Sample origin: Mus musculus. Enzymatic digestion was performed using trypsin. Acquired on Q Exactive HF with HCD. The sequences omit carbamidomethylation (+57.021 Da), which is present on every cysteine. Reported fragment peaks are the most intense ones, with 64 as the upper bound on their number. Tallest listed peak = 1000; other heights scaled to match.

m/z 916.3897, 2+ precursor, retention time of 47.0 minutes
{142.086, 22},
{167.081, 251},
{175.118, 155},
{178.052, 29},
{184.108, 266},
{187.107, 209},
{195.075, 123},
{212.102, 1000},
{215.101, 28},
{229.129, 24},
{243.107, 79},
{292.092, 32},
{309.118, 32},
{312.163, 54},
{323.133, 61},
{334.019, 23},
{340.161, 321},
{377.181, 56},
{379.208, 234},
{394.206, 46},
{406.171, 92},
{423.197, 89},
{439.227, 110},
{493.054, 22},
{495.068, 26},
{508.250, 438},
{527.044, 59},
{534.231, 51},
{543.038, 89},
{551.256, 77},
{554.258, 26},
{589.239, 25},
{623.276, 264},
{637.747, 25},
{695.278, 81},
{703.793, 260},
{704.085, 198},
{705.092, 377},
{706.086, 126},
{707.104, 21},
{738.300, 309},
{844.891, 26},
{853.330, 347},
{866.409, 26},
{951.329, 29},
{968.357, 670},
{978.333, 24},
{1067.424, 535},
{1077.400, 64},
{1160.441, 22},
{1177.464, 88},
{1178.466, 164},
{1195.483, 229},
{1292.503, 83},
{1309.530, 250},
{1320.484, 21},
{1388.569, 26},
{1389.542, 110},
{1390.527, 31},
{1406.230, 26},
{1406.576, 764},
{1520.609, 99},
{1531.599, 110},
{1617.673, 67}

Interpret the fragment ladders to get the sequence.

The precursor sits at m/z 916.3897 with charge 2+, so the neutral mass is 1830.765 Da.

y ions in order from the C-terminus, measured from water plus a proton (19.018):
y1 175.118: +156.100 = R
y3 379.208: +204.090 = perhaps F + G (order unknown)
y4 508.250: +129.042 = E
y5 623.276: +115.026 = D
y6 738.300: +115.024 = D
y7 853.330: +115.030 = D
y8 968.357: +115.027 = D
y9 1067.424: +99.067 = V
y10 1195.483: +128.059 = Q
y11 1309.530: +114.047 = N
y12 1406.576: +97.046 = P
y13 1520.609: +114.033 = N
y14 1617.673: +97.064 = P
From the end of the y ladder to the whole peptide (MH+): 214.10 = perhaps D + V (order unknown)

These steps get as far as (214.10 Da)PNPNQVDDDDE(204.090 Da)R, leaving the gaps open.

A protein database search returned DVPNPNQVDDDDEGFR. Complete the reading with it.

214.10 Da is DV, whose residues add up to 214.095.
204.090 Da is GF, whose residues add up to 204.090.
Calculated mass 1830.766 Da; observed 1830.765 Da.

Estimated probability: 0.99
Assigned peaks: 175.118 is y1, 184.108 is internal PN-28, 187.107 is a2, 212.102 is internal PN, 215.101 is b2, 243.107 is internal NQ, 340.161 is internal PNQ, 379.208 is y3, 423.197 is internal PNPN, 439.227 is internal PNQV, 508.250 is y4, 551.256 is internal PNPNQ, 554.258 is internal PNQVD, 589.239 is y10-18^2, 623.276 is y5, 695.278 is y12-17^2, 703.793 is y12^2, 738.300 is y6, 853.330 is y7, 951.329 is y8-17, 968.357 is y8, 1067.424 is y9, 1177.464 is y10-18, 1178.466 is y10-17, 1195.483 is y10, 1292.503 is y11-17, 1309.530 is y11, 1388.569 is y12-18, 1389.542 is y12-17, 1406.576 is y12, 1520.609 is y13, 1617.673 is y14